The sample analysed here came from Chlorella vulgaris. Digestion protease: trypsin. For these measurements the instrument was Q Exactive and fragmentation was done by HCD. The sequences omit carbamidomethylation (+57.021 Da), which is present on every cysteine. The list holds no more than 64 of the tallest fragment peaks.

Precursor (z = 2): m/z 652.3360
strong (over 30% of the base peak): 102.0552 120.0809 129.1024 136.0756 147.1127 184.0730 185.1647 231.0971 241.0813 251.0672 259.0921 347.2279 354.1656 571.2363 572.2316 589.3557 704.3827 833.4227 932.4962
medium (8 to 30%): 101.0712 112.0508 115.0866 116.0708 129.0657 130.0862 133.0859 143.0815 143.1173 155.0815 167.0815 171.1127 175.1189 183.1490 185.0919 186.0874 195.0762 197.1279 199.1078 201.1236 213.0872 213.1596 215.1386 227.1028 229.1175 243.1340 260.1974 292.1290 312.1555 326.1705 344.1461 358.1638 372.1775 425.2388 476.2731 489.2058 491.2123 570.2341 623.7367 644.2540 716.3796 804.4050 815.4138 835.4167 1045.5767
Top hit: EELVEDIESLK
P(correct): 99%
Modified residues: none
Elemental formula: C56H94N12O23
Calculated monoisotopic mass: 1302.6555 Da
Backbone bonds with an ion: 9 of 10
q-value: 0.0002
Protein match: Cyanobacterial aminoacyl-tRNA synthetase CAAD domain-containing protein (D9Q98_002228, A0A9D4Z121)
Protein's organism: Chlorella vulgaris
Neutral mass: 1302.657 Da
Order taken from the database: none
Assignments:
833.4227 y(7)
259.0921 b(2)
231.0971 a(2)
129.1024 y(1)-18
932.4962 y(8)
102.0552 a(1)
704.3827 y(6)
147.1127 y(1)
241.0813 b(2)-18
354.1656 b(3)-18
347.2279 y(3)
589.3557 y(5)
1045.5767 y(9)
476.2731 y(4)
130.0862 y(1)-17
372.1775 b(3)
260.1974 y(2)
815.4138 y(7)-18
344.1461 internal-VED
358.1638 internal-EDI